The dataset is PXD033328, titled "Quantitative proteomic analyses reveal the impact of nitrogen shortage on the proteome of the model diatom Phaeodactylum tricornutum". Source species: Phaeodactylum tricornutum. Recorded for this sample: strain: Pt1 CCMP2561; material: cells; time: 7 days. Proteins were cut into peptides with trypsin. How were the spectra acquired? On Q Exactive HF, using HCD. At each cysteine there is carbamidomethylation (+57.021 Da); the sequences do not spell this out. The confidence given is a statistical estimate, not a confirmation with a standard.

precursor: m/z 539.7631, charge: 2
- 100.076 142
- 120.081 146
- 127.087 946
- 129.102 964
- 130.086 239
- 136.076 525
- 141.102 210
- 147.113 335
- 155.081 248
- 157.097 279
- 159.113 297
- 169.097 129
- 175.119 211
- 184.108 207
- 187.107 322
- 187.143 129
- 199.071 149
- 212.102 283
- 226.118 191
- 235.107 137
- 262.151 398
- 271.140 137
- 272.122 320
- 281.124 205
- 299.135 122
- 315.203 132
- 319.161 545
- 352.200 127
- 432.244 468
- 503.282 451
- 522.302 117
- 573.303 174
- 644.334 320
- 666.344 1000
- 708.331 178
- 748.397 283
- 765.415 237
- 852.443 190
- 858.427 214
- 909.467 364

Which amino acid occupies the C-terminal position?
Arginine (R)

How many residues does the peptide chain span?
A total of 10 residues.

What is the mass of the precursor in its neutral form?
Result 1077.512 Da; calc: (m/z − 1.00728) × 2.

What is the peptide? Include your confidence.
GVDVALM[+15.9949]DSR
Certainty: confident, 99%
Could also be: none close

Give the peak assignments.
129.102 a2, 157.097 b2, 175.119 y1, 262.151 y2, 272.122 b3, 644.334 y6-CH4SO, 708.331 y6, 858.427 y8-CH4SO

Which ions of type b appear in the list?
b2 and b3.

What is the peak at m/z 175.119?
At m/z 175.119 the ion is y1, which denotes the last residue (R), charge 1+.

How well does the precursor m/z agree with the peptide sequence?
The deviation from the calculated m/z of 539.7635 is -0.8 ppm.

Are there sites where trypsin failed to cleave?
No site was missed.